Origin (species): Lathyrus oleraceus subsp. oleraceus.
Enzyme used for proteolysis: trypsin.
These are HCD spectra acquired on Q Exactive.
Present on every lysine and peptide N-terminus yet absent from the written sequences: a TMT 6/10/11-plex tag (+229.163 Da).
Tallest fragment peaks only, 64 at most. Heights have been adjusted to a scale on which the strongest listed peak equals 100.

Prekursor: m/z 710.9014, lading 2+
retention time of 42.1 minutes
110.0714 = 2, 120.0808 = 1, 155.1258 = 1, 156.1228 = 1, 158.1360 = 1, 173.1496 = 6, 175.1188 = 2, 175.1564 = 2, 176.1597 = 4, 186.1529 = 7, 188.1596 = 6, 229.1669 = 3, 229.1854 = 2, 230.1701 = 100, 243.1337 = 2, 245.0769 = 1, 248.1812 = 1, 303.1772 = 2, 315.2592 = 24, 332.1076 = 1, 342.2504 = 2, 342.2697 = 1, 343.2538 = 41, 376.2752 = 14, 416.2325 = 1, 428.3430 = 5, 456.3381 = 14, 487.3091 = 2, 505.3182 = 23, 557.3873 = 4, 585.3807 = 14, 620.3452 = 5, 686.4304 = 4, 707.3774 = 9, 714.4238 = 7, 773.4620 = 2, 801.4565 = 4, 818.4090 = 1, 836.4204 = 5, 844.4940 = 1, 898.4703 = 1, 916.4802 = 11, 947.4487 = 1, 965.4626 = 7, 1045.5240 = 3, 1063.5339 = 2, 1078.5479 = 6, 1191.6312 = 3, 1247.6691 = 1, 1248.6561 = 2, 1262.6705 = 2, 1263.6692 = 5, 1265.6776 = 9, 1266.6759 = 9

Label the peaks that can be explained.
230.17	whole tag
243.13	internal IE
245.08	internal DE
315.26	a1
332.11	internal ESD
343.25	b1
376.28	y1
428.34	a2
456.34	b2
487.31	y2-H2O
505.32	y2
557.39	a3
585.38	b3
620.35	y3
686.43	a4
707.38	y4
714.42	b4
773.46	a5
801.46	b5
818.41	y5-H2O
836.42	y5
898.47	b6-H2O
916.48	b6
947.45	y6-H2O
965.46	y6
1045.52	b7
1078.55	y7

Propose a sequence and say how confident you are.
1) LIEESDEK 0.99

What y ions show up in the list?
y1, y2, y3, y4, y5, y6 and y7.

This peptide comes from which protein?
glutathione transferase (KIW84_055425, A0A9D5ALC8, Pisum sativum), residues 131 to 138; it is shared, with other genes numbering 1.

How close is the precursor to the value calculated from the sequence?
theoretical_mz=710.9004; error=+1.4 ppm.

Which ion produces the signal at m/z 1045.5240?
At m/z 1045.5240: b7, corresponding to the first 7 residues (LIEESDE), charge 1+.